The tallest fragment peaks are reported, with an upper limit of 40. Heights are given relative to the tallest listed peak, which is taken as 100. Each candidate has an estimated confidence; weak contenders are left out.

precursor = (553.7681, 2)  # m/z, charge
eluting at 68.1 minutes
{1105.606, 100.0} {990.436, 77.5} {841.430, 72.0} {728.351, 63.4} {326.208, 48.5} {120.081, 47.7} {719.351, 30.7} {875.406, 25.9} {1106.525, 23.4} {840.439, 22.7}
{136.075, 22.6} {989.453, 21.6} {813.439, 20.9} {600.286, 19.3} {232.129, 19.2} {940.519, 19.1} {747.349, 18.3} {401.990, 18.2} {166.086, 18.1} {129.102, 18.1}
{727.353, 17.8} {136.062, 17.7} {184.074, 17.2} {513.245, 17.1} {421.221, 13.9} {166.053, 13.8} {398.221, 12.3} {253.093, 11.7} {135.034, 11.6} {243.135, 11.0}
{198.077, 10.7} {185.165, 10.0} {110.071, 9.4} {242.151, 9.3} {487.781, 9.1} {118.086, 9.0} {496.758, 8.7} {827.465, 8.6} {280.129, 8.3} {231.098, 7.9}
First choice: FLHDSFQNV [secure]
Mods: none
Calculated monoisotopic mass: 1105.5193 Da
Cleavages seen: 6 of 8
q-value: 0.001
Protein's organism: Homo sapiens
Measured neutral mass: 1105.522 Da
Explained peaks: y1+ = 118.086, y2+ = 232.129, b3+ = 398.221, b4+ = 513.245, b5+ = 600.286, b6+ = 747.349, b7+ = 875.406, b8+ = 989.453, a6+ = 719.351, prec+ = 1106.525, imm. H = 110.071, imm. F = 120.081

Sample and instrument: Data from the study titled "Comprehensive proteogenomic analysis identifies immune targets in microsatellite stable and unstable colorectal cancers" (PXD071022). The sample comes from Homo sapiens. Sample conditions: material: primary tumor tissue (colon); clinical group: colorectal adenocarcinoma; extract: HLA class I peptides (W6/32 immunoprecipitation). No protease was added before measurement. Note that the instrument was Orbitrap Ascend.